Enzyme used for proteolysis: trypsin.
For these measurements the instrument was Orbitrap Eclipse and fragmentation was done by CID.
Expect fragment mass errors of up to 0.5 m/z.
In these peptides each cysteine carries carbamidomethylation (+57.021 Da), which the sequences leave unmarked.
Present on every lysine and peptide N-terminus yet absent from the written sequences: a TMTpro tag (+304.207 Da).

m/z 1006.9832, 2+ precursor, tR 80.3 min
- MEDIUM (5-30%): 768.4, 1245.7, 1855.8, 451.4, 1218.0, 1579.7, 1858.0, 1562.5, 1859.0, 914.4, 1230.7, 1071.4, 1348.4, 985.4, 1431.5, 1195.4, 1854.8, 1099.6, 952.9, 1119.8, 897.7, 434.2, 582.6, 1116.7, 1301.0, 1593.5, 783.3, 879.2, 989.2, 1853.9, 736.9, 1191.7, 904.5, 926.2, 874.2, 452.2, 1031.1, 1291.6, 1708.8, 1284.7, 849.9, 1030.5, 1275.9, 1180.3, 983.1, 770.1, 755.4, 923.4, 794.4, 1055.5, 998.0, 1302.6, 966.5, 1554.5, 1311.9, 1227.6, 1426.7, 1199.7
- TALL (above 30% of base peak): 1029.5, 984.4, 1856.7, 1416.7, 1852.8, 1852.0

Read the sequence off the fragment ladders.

Charge 2+ and m/z 1006.9832 put the neutral mass of the precursor at 2011.952 Da.

y fragments, read from the C-terminus, starting with one water and one proton (19.018):
y1 451.4: +432.4 = K(+304.21)
y2 582.6: +131.2 = M
y? 768.4: +185.8 = a gap consistent with W, or A + D, or E + G, or S + V
y? 897.7: +129.3 = E
y? 984.4: +86.7 = S
y? 1099.6: +115.2 = D
y? 1230.7: +131.1 = M
y? 1416.7: +186.0 = W
y? 1579.7: +163.0 = Y
From: last y ion; to: whole peptide (MH+); difference: 433.3 = E with the terminal +304.21

The b series goes from the N-terminus, and its starting value is a proton (1.007):
b1 434.2: +433.2 = E with the terminal +304.21
b3 783.3: +349.1 = a gap consistent with W + Y
b4 914.4: +131.1 = M
b5 1029.5: +115.1 = D
b6 1116.7: +87.2 = S
b7 1245.7: +129.0 = E
b8 1302.6: +56.9 = G
b9 1431.5: +128.9 = E
The last b ion falls 563.4 short of MH+ minus water, which corresponds to a gap consistent with K(+304.21) + M

It matches EYWMDSEGEMK, which is 2011.952 Da by calculation.

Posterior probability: 0.99
Peak identities: 434.2 = b_1, 451.4 = y_1, 582.6 = y_2, 755.4 = a_3, 768.4 = y_4, 783.3 = b_3, 897.7 = y_5, 914.4 = b_4, 966.5 = y_6-H2O, 984.4 = y_6, 985.4 = y_6 isotope, 998.0 = parent-H2O²⁺, 1029.5 = b_5, 1030.5 = b_5 isotope, 1099.6 = y_7, 1116.7 = b_6, 1227.6 = b_7-H2O, 1230.7 = y_8, 1245.7 = b_7, 1284.7 = b_8-H2O, 1302.6 = b_8, 1416.7 = y_9, 1431.5 = b_9, 1579.7 = y_10